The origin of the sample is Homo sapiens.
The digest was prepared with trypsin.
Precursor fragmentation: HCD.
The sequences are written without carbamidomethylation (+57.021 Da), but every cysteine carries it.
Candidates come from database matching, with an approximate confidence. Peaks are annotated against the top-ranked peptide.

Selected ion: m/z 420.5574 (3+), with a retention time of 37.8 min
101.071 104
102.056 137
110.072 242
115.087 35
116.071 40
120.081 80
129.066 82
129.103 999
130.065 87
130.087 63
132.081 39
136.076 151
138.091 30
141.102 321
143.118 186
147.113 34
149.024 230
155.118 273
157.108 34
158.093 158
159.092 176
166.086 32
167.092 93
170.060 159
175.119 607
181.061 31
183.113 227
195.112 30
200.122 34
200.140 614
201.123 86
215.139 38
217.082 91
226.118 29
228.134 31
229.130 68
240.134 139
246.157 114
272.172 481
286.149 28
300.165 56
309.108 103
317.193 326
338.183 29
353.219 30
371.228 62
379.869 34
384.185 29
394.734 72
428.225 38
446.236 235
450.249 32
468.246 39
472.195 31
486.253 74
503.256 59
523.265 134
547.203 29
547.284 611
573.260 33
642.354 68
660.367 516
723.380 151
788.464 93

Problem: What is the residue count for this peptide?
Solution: 11 residues in total.

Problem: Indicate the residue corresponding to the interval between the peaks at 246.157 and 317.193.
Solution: They sit 71.036 apart, and that matches alanine (A) (residue mass 71.037).

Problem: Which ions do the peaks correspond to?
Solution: imm(E) (102.056), y1-H2O (157.108), y1-NH3 (158.093), y1 (175.119), a2 (200.140), b2 (228.134), y2-NH3 (229.130), y2 (246.157), y3-NH3 (300.165), y3 (317.193), int(EKL-H2O) (353.219), int(EKL) (371.228), y7^2 (394.734), y4-H2O (428.225), y4 (446.236), y8-H2O^2 (450.249), int(IDEK) (486.253), y5 (547.284), y6-H2O (642.354), y6 (660.367), y7 (788.464)

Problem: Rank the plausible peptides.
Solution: NIDEKLTEAAR
Assignment confidence: 99%

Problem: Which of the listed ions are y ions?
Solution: y1, y2, y3, y4, y5, y6 and y7.